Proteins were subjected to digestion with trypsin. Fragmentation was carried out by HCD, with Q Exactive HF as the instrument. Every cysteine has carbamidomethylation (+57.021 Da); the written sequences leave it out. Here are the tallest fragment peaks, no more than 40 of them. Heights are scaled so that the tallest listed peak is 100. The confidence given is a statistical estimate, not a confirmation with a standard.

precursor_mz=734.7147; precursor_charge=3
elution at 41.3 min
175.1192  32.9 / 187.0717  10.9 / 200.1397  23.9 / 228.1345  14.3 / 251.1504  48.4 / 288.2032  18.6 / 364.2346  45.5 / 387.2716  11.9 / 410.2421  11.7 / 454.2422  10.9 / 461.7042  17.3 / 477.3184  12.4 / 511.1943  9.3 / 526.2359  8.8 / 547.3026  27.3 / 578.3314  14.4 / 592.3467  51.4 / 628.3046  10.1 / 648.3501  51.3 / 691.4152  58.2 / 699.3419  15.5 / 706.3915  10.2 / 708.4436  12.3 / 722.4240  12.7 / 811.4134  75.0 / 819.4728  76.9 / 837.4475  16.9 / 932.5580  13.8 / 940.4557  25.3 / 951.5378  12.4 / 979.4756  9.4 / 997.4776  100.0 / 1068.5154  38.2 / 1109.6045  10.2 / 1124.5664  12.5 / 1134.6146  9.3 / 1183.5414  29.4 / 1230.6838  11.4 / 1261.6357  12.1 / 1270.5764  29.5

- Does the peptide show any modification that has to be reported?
  None to report.

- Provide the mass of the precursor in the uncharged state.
  2201.122 Da, the result of (m/z minus 1.00728) times 3.

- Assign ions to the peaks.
  175.1192 is y1 +R, 288.2032 is y2 +L, 387.2716 is y3 +V, 547.3026 is y4 +C, 648.3501 is y5 +T, 811.4134 is y6 +Y, 940.4557 is y7 +E, 997.4776 is y8 +G, 1068.5154 is y9 +A, 1183.5414 is y10 +D, 1270.5764 is y11 +S, 251.1504 is b2 +LH, 364.2346 is b3 +I, 477.3184 is b4 +I, 592.3467 is b5 +D, 691.4152 is b6 +V, 819.4728 is b7 +Q, 410.2421 is b7^2, 932.5580 is b8 +L, 1134.6146 is b10 +SD, 979.4756 is y8-H2O, 187.0717 is DA internal, 200.1397 is VQ-CO internal, 228.1345 is VQ internal

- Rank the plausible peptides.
  #1 LHIIDVQLSDAGEYTCVLR | 99%

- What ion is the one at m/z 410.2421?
  For m/z 410.2421, the assignment is b7^2: the first 7 residues (LHIIDVQ), charge 2+.

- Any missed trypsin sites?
  Missed sites: 0.

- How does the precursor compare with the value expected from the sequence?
  The mass error is +3.3 ppm, as the calculated m/z is 734.7123.

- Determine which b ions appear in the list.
  b2, b3, b4, b5, b6, b7, b8 and b10.